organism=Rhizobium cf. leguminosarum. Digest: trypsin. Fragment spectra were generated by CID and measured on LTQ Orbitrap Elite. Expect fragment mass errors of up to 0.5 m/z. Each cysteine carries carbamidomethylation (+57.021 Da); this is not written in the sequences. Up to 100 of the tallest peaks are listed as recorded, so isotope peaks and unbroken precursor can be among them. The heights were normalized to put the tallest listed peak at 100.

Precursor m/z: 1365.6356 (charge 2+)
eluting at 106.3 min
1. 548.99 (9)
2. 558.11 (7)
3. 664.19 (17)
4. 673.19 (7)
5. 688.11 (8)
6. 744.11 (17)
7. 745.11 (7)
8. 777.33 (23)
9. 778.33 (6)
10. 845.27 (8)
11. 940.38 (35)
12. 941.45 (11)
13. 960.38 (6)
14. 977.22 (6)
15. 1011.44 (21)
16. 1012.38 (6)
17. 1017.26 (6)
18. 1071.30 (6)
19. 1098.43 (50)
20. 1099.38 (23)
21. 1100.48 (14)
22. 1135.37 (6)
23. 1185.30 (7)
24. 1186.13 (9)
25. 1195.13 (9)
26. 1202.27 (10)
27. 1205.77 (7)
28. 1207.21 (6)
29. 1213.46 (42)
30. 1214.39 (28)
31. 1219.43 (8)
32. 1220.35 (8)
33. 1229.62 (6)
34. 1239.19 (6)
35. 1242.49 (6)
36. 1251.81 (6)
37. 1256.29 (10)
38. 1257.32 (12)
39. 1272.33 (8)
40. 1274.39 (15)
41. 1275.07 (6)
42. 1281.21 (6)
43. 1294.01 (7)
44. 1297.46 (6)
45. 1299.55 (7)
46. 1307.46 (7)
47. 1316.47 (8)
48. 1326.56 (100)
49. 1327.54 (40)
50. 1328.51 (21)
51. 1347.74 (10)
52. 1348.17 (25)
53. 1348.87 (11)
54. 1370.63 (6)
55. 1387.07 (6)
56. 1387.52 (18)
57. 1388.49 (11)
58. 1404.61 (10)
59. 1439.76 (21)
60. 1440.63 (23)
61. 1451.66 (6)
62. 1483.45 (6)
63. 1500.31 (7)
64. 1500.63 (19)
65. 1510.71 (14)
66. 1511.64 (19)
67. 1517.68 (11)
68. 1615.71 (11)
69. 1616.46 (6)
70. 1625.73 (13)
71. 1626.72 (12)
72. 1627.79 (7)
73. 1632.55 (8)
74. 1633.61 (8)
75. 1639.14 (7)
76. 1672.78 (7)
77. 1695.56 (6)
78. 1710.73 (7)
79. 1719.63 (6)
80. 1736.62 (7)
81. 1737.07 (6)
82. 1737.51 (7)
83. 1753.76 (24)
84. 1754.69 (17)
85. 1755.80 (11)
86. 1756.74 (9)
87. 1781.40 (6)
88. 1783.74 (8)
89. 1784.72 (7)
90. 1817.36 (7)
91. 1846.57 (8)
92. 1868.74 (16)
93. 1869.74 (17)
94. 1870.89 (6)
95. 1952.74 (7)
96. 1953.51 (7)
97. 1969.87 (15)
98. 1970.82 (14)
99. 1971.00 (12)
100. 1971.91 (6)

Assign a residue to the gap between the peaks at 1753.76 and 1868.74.
With a residue mass of 115.03, aspartate (D) matches the gap of 114.98.

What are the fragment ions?
y6 664.19, y7 +L 777.33, y8 +Y 940.38, y9 +A 1011.44, y10 +S 1098.43, y11 +D 1213.46, y12 +L 1326.56, y13 +I 1439.76, y14 +A 1510.71, y15 +D 1625.73, y16 +Q 1753.76, y17 +D 1868.74, y18 +T 1969.87, b9 977.22, b11 +QD 1220.35, b13 +AI 1404.61, b14 +L 1517.68, b15 +D 1632.55, b16 +S 1719.63, y18-NH3 1952.74, b5-H2O 558.11, b6-NH3 673.19, b7-NH3 744.11, b8-NH3 845.27, b9-NH3 960.38, b11-H2O 1202.27, b12-NH3 1274.39, b13-NH3 1387.52, b14-NH3 1500.63, b7-NH3+i 745.11, y7+i 778.33, y8+i 941.45, y9+i 1012.38, y10+i 1099.38, y11+i 1214.39, y12+i 1327.54, b13-NH3+i 1388.49, y13+i 1440.63, y15+i 1626.72, b15+i 1633.61, y16+i 1754.69, y17+i 1869.74, y18+i 1970.82

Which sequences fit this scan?
QFNADNATDQDAILDSAYLDVAGFR (confidence 0.99)

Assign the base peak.
m/z 1326.56: y12, the last 12 residues (LDSAYLDVAGFR), charge 1+.

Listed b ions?
b9, b11, b13, b14, b15 and b16.

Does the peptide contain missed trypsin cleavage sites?
None were missed.